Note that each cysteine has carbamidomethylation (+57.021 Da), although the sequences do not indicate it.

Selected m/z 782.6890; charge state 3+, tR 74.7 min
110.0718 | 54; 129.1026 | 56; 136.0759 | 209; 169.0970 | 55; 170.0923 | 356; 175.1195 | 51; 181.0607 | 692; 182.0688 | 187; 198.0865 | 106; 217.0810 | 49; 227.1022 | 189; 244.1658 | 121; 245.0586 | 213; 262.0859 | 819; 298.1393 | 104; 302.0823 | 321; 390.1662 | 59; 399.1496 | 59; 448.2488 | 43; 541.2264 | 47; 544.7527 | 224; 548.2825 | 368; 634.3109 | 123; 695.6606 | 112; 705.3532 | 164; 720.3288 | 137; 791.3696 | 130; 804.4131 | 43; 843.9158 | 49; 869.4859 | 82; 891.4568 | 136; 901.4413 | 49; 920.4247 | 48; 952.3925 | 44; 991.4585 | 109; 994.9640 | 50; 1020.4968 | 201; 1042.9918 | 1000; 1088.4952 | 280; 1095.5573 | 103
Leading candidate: NM[Oxidation]PGEDSLSEHLESVAGEATTR
Match probability: 0.90
Mods: oxidation on M2; Chemical formula: C94H152N28O40S; Theoretical neutral mass: 2345.0441 Da; Intensity explained: 45%; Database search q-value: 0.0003; Order not fixed by the main ion series: N1-M2, P3-E5, S7-L12, G17-E18, A19-T21
Annotated peaks: [(1042.9918, "y20++"), (262.0859, "b2+"), (245.0586, "b2-NH3+"), (1020.4968, "y10+"), (705.3532, "y7+"), (891.4568, "y9+"), (634.3109, "y6+"), (695.6606, "y20+++"), (198.0865, "b2-CH4SO+"), (399.1496, "PGED internal"), (110.0718, "Imm-H"), (175.1195, "y1+"), (217.0810, "SE internal"), (843.9158, "y16++"), (901.4413, "y17++"), (804.4131, "y8+"), (448.2488, "y4+")]

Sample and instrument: Organism of origin: Arabidopsis thaliana. The peptides come from proteins digested with trypsin. Acquired on Q Exactive HF with HCD.